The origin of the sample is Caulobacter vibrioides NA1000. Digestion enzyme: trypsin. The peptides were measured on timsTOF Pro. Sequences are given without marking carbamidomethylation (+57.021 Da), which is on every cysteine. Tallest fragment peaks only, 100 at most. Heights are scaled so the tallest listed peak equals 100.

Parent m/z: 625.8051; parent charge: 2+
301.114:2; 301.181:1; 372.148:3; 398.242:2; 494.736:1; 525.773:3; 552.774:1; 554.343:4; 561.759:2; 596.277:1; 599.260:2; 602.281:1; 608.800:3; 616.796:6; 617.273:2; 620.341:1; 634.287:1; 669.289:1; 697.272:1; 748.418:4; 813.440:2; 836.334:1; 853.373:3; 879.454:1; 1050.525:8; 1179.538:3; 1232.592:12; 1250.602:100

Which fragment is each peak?
- 301.181: y3+ +GPK
- 398.242: y4+ +P
- 554.343: y5+ +R
- 748.418: y7+ +GH
- 879.454: y8+ +M
- 1050.525: y10+ +GN
- 525.773: y10++
- 372.148: b4+
- 697.272: b7+ +MGH
- 853.373: b8+ +R
- 836.334: b8-NH3+
- 616.796: parent-H2O++
- 1250.602: parent+
- 301.114: internal-EGN

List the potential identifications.
AEGNMGHRPGPK
Confidence in the match: 0.99

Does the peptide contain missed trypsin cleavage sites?
Missed cleavages: none.

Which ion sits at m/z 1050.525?
m/z 1050.525 is labelled y10+, which refers to the last 10 residues (GNMGHRPGPK), charge 1+.